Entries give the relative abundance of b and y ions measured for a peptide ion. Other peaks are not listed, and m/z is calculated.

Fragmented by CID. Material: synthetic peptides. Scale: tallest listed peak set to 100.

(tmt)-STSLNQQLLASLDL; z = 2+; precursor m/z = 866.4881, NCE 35
(317.202,2) "b_1", (418.250,6) "b_2", (505.282,6) "b_3",
(518.282,23) "y_5", (618.366,27) "b_4", (631.366,15) "y_6",
(732.409,12) "b_5", (744.450,10) "y_7", (988.526,33) "b_7",
(1000.567,6) "y_9", (1101.610,60) "b_8", (1114.610,12) "y_10",
(1214.694,100) "b_9", (1227.694,2) "y_11", (1314.726,2) "y_12",
(1415.774,4) "y_13"

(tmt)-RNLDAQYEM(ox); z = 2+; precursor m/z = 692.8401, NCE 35
(295.096,2) "y_2", (364.716,14) "b_4++", (386.271,2) "b_1",
(400.235,1) "b_5++", (458.159,9) "y_3", (464.264,13) "b_6++",
(500.314,2) "b_2", (545.796,18) "b_7++", (586.218,1) "y_4",
(610.317,100) "b_8++", (613.398,4) "b_3", (657.255,15) "y_5",
(728.425,51) "b_4", (799.462,5) "b_5", (927.521,13) "b_6",
(1090.584,8) "b_7", (1219.627,8) "b_8"

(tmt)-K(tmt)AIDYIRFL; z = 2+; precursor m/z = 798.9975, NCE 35
(435.271,2) "y_3", (443.792,18) "b_4++", (470.269,2) "y_7++",
(525.323,12) "b_5++", (548.355,2) "y_4", (581.865,7) "b_6++",
(587.428,10) "b_1", (658.465,6) "b_2", (659.916,27) "b_7++",
(711.419,100) "y_5", (733.450,25) "b_8++", (771.549,8) "b_3",
(826.446,4) "y_6", (886.576,100) "b_4", (939.530,4) "y_7",
(1010.567,9) "y_8", (1049.640,4) "b_5", (1162.724,4) "b_6"

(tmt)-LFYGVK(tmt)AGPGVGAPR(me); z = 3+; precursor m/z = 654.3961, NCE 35
(189.135,2) "y_1", (286.187,5) "y_2", (334.198,2) "y_7++",
(343.254,28) "b_1", (357.224,2) "y_3", (398.227,1) "y_9++",
(414.246,11) "y_4", (490.323,31) "b_2", (513.314,7) "y_5",
(570.336,11) "y_6", (576.856,22) "y_10++", (583.871,51) "b_6++",
(619.389,59) "b_7++", (626.390,52) "y_11++", (647.900,43) "b_8++",
(667.389,21) "y_7", (696.426,2) "b_9++", (710.407,10) "b_4",
(724.410,48) "y_8", (736.433,41) "y_13++", (774.471,25) "b_11++",
(795.447,30) "y_9", (802.982,45) "b_12++", (809.476,76) "b_5",
(838.500,100) "b_13++", (887.027,14) "b_14++", (1152.705,8) "y_10",
(1166.734,1) "b_6", (1237.771,1) "b_7", (1294.792,3) "b_8",
(1448.867,2) "b_10"

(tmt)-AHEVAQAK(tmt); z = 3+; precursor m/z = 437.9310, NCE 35
(219.637,3) "b_2++", (284.158,31) "b_3++", (288.189,9) "y_3++",
(301.207,5) "b_1", (323.708,17) "y_4++", (333.692,100) "b_4++",
(369.211,90) "b_5++", (373.242,4) "y_5++", (376.276,48) "y_1",
(447.313,70) "y_2", (468.759,45) "b_7++", (567.309,18) "b_3",
(575.371,36) "y_3", (646.409,28) "y_4", (666.377,24) "b_4",
(737.414,16) "b_5", (745.477,1) "y_5"